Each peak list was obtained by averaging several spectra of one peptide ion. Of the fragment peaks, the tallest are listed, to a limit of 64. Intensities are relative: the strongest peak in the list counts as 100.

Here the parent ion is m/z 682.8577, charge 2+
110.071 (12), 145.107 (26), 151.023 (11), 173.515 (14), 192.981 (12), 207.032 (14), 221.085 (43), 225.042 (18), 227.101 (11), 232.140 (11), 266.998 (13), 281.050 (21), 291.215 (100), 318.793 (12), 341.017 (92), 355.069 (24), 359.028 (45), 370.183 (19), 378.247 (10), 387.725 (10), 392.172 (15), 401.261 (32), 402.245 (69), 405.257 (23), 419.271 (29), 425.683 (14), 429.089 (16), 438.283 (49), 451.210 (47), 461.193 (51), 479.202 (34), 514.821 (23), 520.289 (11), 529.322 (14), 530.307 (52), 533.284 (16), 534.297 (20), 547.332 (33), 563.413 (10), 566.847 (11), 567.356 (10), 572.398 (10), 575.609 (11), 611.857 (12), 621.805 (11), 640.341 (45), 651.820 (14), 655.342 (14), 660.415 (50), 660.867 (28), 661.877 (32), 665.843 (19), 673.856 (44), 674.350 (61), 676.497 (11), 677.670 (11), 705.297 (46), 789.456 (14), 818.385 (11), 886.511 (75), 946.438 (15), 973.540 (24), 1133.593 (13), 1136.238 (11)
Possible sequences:
* [iTRAQ4plex]-SC[Carbamidomethyl]SPELQQK[iTRAQ4plex] (confidence 99%)
Chemical formula: C51[13C]6H97N15[15N]2O19S
Monoisotopic mass: 1363.7009 Da
Share of listed intensity explained: 51%
Cleavages seen: 8 of 8
Order not shown by the fragments: none
Annotation:
- whole tag, 145.107
- int. PE, 227.101
- b1, 232.140
- y1, 291.215
- b2, 392.172
- y2-H2O, 401.261
- y2-NH3, 402.245
- y2, 419.271
- a3, 451.210
- b3-H2O, 461.193
- b3, 479.202
- y3-H2O, 529.322
- y3-NH3, 530.307
- y3, 547.332
- y4, 660.415
- precursor-H2O 2+, 673.856
- precursor-NH3 2+, 674.350
- b5, 705.297
- y5, 789.456
- b6, 818.385
- y6, 886.511
- b7, 946.438
- y7, 973.540

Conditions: The sample originates from Plasmodium falciparum. Fragmentation mode: HCD.